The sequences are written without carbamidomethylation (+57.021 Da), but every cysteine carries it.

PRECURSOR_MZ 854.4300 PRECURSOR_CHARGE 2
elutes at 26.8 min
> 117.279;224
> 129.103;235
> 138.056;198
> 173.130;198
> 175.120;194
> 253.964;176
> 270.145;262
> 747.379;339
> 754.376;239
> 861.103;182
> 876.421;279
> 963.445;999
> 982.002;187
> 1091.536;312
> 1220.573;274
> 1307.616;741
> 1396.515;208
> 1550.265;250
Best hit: LSSISEKSENGGSGSLR [very strong, 99%]
Formula: C68H118N22O29 | Calculated monoisotopic mass: 1706.8435 Da | Cleavages seen: 8 of 16 | Protein match: F-BAR domain only protein 2 (FCHO2, Q0JRZ9) | Position in protein: 738-754 | Precursor neutral mass: 1706.845 Da
Peak assignments: a2 173.13, y1 175.12, b3-H2O 270.15, y8 747.38, y15^2+ 754.38, y9 876.42, y10 963.45, y11 1091.54, y12 1220.57, y13 1307.62

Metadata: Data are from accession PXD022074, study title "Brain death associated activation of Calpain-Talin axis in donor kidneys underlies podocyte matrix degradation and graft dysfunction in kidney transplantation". Taxonomy: Homo sapiens. Experimental condition: run type: fraction series; material: kidney cortex biopsy, pooled; fraction: gel slice 08. Proteolysis was carried out with trypsin. What were the spectra measured on? Q Exactive HF.